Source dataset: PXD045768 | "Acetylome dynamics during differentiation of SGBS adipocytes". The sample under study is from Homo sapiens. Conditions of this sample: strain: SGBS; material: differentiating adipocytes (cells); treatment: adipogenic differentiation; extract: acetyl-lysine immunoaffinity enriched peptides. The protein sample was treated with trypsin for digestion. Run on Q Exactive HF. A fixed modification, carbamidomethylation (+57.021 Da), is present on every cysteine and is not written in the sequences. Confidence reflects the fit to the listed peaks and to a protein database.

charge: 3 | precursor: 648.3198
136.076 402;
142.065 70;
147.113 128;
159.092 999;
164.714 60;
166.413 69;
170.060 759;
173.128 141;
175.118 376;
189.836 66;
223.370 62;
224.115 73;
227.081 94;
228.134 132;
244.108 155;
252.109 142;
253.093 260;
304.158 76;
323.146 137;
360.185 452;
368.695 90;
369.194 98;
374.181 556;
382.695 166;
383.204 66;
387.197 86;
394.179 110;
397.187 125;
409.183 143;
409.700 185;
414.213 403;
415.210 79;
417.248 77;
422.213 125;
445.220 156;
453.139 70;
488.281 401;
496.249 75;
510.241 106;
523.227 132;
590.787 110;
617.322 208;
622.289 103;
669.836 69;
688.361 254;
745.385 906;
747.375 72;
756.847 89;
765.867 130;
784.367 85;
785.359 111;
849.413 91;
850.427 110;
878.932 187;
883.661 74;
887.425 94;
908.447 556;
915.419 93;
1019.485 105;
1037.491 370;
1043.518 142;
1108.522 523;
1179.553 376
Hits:
1. WGK[Acetyl]VGGHAAEYGAEALER - 0.99
Mods: acetylation on K3
Precursor mass error: +2.2 ppm
Share of listed intensity explained: 67%
Bond coverage: 14 of 17
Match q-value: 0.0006
Precursor neutral mass: 1941.938 Da
Order not fixed by the main ion series: V4-H7
Marked peaks: 136.076 imm Y, 159.092 imm W, 175.118 y_1, 228.134 internal-GK[Acetyl], 244.108 b_2, 252.109 internal-GGH, 304.158 y_2, 323.146 internal-GGHA, 374.181 b_7-17^2, 382.695 b_7^2, 397.187 b_3-17, 409.183 internal-HAAE, 409.700 b_8-17^2, 414.213 b_3, 417.248 y_3, 445.220 b_9-17^2, 488.281 y_4, 496.249 b_4-17, 510.241 y_9-18^2, 590.787 b_11-18^2, 617.322 y_5, 688.361 y_6, 745.385 y_7, 756.847 y_15-17^2, 850.427 y_16^2, 878.932 y_17^2, 908.447 y_8, 1019.485 y_9-18, 1037.491 y_9, 1108.522 y_10, 1179.553 y_11